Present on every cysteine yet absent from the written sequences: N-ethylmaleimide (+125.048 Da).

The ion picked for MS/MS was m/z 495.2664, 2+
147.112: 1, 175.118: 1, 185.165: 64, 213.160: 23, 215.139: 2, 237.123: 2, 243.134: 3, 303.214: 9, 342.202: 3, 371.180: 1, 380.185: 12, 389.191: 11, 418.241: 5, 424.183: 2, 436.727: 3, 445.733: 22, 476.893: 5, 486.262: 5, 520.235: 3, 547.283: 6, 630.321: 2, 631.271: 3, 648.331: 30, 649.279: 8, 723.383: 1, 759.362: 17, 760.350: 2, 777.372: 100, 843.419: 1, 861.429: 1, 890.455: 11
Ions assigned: 147.112 y1+, 185.165 a2+, 213.160 b2+, 303.214 y2+, 342.202 b3+, 380.185 y6-H2O++, 389.191 y6++, 486.262 precursor-H2O++, 547.283 y4+, 630.321 y5-H2O+, 648.331 y5+, 759.362 y6-H2O+, 760.350 y6-NH3+, 777.372 y6+, 843.419 b7+
Best match: LVETDERK
How sure: 0.60
Other contenders: LVTEDERK 0.10

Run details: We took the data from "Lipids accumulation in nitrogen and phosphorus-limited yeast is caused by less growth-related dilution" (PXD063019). The study's record names Yarrowia lipolytica and Rhodotorula toruloides. Sample details: strain: IFO0880; material: cells; method: label-free data-dependent acquisition, Orbitrap Fusion Lumos. Protein digestion was performed with trypsin. Spectra were acquired by HCD fragmentation.